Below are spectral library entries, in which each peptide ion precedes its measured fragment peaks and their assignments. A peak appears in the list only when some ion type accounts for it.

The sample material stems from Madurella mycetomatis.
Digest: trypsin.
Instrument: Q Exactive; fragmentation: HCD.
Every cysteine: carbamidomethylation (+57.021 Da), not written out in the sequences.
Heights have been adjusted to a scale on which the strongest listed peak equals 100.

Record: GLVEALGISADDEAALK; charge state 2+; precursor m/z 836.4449
(143.1180 53) <a2>
(147.1127 41) <y1>
(171.1128 65) <b2>
(242.1499 39) <int ALG>
(270.1809 36) <b3>
(300.1559 49) <int VEA>
(313.2251 31) <y3-H2O>
(331.2342 30) <y3>
(371.1925 30) <int EALG>
(402.2706 50) <y4>
(470.2654 28) <b5>
(531.3137 26) <y5>
(919.4399 100) <y9>
(1202.6217 34) <y12>
(1203.6252 40) <y12 isotope>
Assignment confidence: very strong, 99%

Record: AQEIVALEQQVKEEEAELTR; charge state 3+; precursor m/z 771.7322
(175.1189 37) <y1>
(183.0764 61) <b2-NH3>
(200.1028 89) <b2>
(213.1592 18) <int IV>
(215.1389 37) <int LT>
(243.1339 40) <int EI>
(284.1969 26) <int IVA>
(312.1199 24) <b3-NH3>
(329.1462 82) <b3>
(389.2536 22) <y3>
(413.2405 21) <int EIVA>
(442.2313 22) <b4>
(589.3328 21) <y5>
(718.3729 35) <y6>
(721.8619 28) <y12-NH3++>
(847.4203 32) <y7>
(886.9622 19) <y15++>
(936.4846 35) <y16++>
(976.4572 72) <y8>
(1104.5518 100) <y9>
(1203.6219 59) <y10>
(1331.6819 25) <y11>
(1459.7280 37) <y12>
Assignment confidence: very strong, 99%

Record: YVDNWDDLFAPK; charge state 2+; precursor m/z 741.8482
(147.1125 19) <y1>
(159.0914 22) <immonium W>
(226.1550 14) <y2-H2O>
(235.1437 100) <a2>
(244.1652 71) <y2>
(263.1395 14) <b2>
(315.2026 26) <y3>
(378.1677 11) <b3>
(462.2702 16) <y4>
(788.3847 25) <y7-NH3>
(805.4064 15) <y7>
Assignment confidence: very strong, 99%

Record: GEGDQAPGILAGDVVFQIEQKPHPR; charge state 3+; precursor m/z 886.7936
(155.0815 66) <int PG>
(187.0714 72) <b2>
(244.0918 53) <b3>
(268.1655 97) <int PGI>
(272.1708 52) <y2>
(276.1338 19) <int FQ>
(301.1144 35) <int GDQ>
(341.1088 23) <b4-H2O>
(381.2486 35) <int PGIL>
(506.2848 85) <y4>
(540.2081 31) <b6-H2O>
(634.3759 41) <y5>
(762.4340 31) <y6>
(891.4783 65) <y7>
(1004.5616 44) <y8>
(1051.0807 25) <y19++>
(1132.6176 32) <y9>
(1279.6858 100) <y10>
(1378.7520 65) <y11>
(1649.8580 58) <y14>
(1720.8971 35) <y15>
Assignment confidence: very strong, 99%